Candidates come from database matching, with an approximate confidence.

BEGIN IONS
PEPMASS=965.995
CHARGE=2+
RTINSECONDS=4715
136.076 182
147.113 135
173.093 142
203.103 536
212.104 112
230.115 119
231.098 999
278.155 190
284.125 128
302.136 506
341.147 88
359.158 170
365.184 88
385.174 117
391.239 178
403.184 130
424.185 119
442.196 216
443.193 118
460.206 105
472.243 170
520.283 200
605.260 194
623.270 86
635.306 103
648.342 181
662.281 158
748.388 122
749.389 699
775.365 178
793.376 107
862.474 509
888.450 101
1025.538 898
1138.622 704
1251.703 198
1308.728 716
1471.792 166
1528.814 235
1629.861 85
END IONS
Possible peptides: {"TQ(deam)ATGYGLVYILNEM(ox)LK": "98%"}
Mods: deamidation on Q2 and oxidation on M15
Molecular formula: C87H139N19O28S
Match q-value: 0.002
Neutral mass: 1929.975 Da
Peak labels: 136.076 is imm(Y), 147.113 is y1+, 173.093 is AT internal, 203.103 is a2+, 212.104 is ATG-H2O internal, 230.115 is ATG internal, 231.098 is b2+, 284.125 is b3-H2O+, 302.136 is b3+, 359.158 is Q(deam)ATG internal, 385.174 is b4-H2O+, 403.184 is b4+, 442.196 is b5-H2O+, 460.206 is b5+, 520.283 is y8++, 605.260 is b6-H2O+, 623.270 is b6+, 662.281 is b7-H2O+, 775.365 is b8-H2O+, 793.376 is b8+, 1138.622 is y9+, 1251.703 is y10+, 1308.728 is y11+, 1471.792 is y12+, 1528.814 is y13+, 1629.861 is y14+

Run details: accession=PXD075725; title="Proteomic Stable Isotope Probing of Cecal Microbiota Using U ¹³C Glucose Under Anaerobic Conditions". Sample details: organism: mouse cecal microbiota; treatment: 100% U-13C glucose labelling; medium: deoxygenated M9 medium with 0.3 g/L sodium thioglycolate; setting: anaerobic incubation. Digestion was done with trypsin. Mass spectrometer: Orbitrap Fusion Lumos. Fragmentation method: HCD.